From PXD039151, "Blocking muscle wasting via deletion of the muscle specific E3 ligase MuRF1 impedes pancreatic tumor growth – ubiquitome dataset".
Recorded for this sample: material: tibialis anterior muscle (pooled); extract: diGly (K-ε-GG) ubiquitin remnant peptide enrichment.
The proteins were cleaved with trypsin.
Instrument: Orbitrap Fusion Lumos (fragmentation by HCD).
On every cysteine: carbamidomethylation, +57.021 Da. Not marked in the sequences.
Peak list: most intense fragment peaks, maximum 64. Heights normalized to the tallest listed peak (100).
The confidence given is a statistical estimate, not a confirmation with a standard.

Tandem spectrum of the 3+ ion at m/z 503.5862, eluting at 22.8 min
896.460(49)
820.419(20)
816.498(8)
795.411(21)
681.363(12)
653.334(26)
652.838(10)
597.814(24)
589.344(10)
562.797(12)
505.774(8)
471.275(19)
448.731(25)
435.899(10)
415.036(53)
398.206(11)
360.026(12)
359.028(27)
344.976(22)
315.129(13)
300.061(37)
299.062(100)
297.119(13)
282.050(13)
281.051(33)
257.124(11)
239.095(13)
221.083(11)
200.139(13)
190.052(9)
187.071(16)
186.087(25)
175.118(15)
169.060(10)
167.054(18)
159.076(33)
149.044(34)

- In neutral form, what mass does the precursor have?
  That works out to 1507.737 Da: (m/z − 1.00728) × 3.

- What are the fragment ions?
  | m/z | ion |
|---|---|
| 175.118 | y1+ +R |
| 681.363 | y5+ |
| 795.411 | y6+ +N |
| 398.206 | y6++ |
| 896.460 | y7+ +T |
| 448.731 | y7++ |
| 597.814 | y10++ +ANI |
| 187.071 | b2+ +DA |
| 315.129 | b3+ +Q |
| 652.838 | y11-H2O++ |
| 653.334 | y11-NH3++ |
| 169.060 | b2-H2O+ |
| 297.119 | b3-H2O+ |
| 159.076 | a2+ |

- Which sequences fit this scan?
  {"DAQANITNTNYKR": "firm, 99%"}